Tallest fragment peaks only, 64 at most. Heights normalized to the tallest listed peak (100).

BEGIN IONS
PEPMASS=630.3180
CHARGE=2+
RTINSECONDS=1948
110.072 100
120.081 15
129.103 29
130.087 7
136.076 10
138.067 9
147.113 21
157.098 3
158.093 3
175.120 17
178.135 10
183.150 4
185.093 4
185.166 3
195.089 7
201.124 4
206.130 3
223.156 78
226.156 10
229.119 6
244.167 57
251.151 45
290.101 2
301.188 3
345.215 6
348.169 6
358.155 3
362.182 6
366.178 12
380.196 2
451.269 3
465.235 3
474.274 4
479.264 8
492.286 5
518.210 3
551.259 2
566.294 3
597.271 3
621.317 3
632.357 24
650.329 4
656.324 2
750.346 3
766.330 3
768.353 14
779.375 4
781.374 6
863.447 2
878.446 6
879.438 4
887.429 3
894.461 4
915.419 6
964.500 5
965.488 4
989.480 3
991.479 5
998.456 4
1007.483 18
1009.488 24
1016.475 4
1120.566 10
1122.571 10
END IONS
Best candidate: HIDISSDFTPK (prob. 99%)
Mods: none; Bond coverage: 9 of 10; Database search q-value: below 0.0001; Neutral mass: 1258.621 Da; Stretches of unproven order: S6-D7
Peak assignments:
H immonium 110.07
a2 223.16
y2 244.17
b2 251.15
y1-H2O 129.10
y9 1009.49
y1 147.11
F immonium 120.08
b7 768.35
b3 366.18
y2-H2O 226.16
y10 1122.57
b4 479.26
y1-NH3 130.09
y7 781.37
y3 345.22
b3-H2O 348.17
b8 915.42
ID internal 229.12
y4 492.29
y9-H2O 991.48
b9 1016.48
IS internal 201.12
b9-H2O 998.46
y8 894.46
y4-H2O 474.27
b5 566.29
a8 887.43
b7-H2O 750.35
a4 451.27
precursor-H2O^2 621.32
SSD internal 290.10
Likely also present: HLEVEVGGFDR [z=2] - y1 175.12, b3 380.20, y5 551.26, y6 650.33, y7 779.38, y8 878.45, y9 1007.48, y10 1120.57

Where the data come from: The digesting enzyme was trypsin. Fragmentation: HCD.